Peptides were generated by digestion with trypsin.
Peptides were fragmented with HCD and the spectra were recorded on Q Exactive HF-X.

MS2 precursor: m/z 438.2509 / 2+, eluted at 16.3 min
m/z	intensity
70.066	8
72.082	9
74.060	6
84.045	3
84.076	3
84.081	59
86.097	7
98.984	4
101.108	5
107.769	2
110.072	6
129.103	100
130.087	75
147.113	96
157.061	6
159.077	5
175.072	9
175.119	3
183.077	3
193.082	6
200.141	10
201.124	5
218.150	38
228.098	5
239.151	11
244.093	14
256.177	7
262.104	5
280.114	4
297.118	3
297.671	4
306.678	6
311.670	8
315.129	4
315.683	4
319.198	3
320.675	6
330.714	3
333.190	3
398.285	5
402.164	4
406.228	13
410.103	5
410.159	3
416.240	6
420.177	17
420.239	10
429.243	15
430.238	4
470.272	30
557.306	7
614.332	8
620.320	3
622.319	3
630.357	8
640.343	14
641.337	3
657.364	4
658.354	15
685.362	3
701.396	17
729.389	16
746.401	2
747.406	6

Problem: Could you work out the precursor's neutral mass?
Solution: Computed: 874.487 Da. Method: (m/z − 1.00728) × 2.

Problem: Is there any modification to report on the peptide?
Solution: No reportable modification.

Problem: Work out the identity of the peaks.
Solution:
- y1 +K, 147.113
- y2 +A, 218.150
- y3 +T, 319.198
- y4 +S, 406.228
- y6 +VD, 620.320
- b2 +VR, 256.177
- b4 +VD, 470.272
- b5 +S, 557.306
- b6 +T, 658.354
- b7 +A, 729.389
- y1-H2O, 129.103
- y1-NH3, 130.087
- y2-H2O, 200.141
- y2-NH3, 201.124
- b2-NH3, 239.151
- b6-H2O, 640.343
- b6-H2O++, 320.675
- a6, 630.357
- a7, 701.396
- prec-H2O++, 429.243
- Imm-V, 72.082
- Imm-T, 74.060
- Imm-K-NH3, 84.081
- Imm-K, 101.108

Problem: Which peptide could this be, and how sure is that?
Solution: VRVDSTAK
Probability correct: 99%

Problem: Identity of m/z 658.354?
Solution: Ion b6 is the peak at m/z 658.354: the first 6 residues (VRVDST), charge 1+.

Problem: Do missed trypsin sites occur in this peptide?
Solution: Number missed: 1, directly after R2.